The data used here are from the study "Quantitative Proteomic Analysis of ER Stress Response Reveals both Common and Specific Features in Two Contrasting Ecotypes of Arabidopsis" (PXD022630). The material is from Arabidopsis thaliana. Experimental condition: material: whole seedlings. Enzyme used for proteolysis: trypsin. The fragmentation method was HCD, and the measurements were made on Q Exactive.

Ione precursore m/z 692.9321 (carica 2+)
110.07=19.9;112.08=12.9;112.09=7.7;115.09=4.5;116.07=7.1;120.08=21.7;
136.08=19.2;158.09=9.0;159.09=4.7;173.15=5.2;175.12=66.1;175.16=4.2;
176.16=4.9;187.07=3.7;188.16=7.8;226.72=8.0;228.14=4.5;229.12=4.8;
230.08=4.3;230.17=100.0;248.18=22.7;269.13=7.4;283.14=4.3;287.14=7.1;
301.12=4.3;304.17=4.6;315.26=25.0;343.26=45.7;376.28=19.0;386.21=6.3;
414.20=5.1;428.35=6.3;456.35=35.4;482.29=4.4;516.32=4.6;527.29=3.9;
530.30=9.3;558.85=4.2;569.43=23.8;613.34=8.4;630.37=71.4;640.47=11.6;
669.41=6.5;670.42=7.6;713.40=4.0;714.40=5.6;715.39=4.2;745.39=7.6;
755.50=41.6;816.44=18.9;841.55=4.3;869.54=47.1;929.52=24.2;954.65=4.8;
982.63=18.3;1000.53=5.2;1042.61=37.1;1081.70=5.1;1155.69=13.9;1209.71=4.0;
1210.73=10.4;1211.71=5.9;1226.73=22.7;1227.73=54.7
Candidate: (tmt)-LLIADNLVER (0.99)
PTMs: a TMT 6/10/11-plex tag on the N-terminus; Calculated mass: 1383.8289 Da; Mass error: +15.0 ppm; Share of listed intensity explained: 66%; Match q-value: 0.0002
Annotation:
imm(R-NH3): 112.09
y1-NH3: 158.09
y1: 175.12
int(AD): 187.07
int(NL): 228.14
int(VE): 229.12
int(DN): 230.08
tag ion: 230.17
y2-NH3: 287.14
int(ADN): 301.12
y2: 304.17
a1: 315.26
b1: 343.26
y3-NH3: 386.21
int(IADN): 414.20
a2: 428.35
b2: 456.35
y4: 516.32
b3: 569.43
y5-NH3: 613.34
y5: 630.37
b4: 640.47
y6: 745.39
b5: 755.50
y7: 816.44
a6: 841.55
b6: 869.54
y8: 929.52
a7: 954.65
b7: 982.63
y9: 1042.61
b8: 1081.70